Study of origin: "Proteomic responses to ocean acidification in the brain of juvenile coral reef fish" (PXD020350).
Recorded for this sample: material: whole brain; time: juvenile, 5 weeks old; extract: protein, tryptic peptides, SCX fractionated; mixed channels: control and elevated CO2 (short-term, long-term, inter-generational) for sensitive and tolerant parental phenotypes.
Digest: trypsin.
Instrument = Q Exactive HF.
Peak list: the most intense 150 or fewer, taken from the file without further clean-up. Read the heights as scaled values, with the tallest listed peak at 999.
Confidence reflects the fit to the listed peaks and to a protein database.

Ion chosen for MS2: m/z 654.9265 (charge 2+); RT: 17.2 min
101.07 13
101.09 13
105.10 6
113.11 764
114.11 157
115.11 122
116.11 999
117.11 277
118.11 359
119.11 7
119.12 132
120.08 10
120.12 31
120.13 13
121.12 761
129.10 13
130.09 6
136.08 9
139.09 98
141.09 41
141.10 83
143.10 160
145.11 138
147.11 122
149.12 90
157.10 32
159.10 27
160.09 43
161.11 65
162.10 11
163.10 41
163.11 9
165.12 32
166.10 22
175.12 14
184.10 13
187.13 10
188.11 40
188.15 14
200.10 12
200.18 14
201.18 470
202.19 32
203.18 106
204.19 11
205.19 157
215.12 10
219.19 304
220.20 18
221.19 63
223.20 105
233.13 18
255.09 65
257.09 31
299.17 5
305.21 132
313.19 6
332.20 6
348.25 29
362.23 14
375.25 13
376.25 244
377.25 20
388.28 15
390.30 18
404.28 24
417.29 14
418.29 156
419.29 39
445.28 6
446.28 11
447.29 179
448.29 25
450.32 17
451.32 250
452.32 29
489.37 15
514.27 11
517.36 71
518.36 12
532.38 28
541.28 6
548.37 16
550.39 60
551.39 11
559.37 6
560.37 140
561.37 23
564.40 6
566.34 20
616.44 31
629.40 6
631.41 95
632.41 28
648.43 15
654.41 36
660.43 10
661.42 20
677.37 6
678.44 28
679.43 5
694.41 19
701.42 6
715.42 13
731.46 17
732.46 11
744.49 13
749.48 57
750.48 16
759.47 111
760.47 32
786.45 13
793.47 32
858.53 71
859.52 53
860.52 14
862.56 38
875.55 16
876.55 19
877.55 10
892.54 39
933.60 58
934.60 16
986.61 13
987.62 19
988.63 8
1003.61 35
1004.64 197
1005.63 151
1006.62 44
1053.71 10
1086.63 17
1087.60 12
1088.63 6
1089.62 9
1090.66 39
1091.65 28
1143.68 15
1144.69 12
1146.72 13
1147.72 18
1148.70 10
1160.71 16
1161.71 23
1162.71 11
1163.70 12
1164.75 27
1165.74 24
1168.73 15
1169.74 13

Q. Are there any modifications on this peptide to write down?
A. Yes. Modification(s): an iTRAQ 8-plex tag on the N-terminus and an iTRAQ 8-plex tag on K7.

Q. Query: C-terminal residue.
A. It is lysine (K).

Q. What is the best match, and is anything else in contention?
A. {"(itraq8)-AALAQVK(itraq8)": "very high"}

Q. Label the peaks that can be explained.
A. {"451.32": "y1", "550.39": "y2", "678.44": "y3", "749.48": "y4", "375.25": "y4 2+", "862.56": "y5", "933.60": "y6", "376.25": "b1", "447.29": "b2", "560.37": "b3", "631.41": "b4", "759.47": "b5", "858.53": "b6", "660.43": "y3-H2O", "661.42": "y3-NH3", "348.25": "a1", "419.29": "a2", "532.38": "a3", "299.17": "internal AQV", "313.19": "internal LAQ", "101.07": "imm. Q", "305.21": "tag ion", "113.11": "tag reporter", "114.11": "tag reporter", "115.11": "tag reporter", "116.11": "tag reporter", "117.11": "tag reporter", "118.11": "tag reporter", "119.11": "tag reporter", "119.12": "tag reporter", "120.12": "tag reporter", "121.12": "tag reporter", "377.25": "b1 isotope", "448.29": "b2 isotope", "452.32": "y1 isotope", "551.39": "y2 isotope", "561.37": "b3 isotope", "632.41": "b4 isotope", "750.48": "y4 isotope", "760.47": "b5 isotope", "934.60": "y6 isotope"}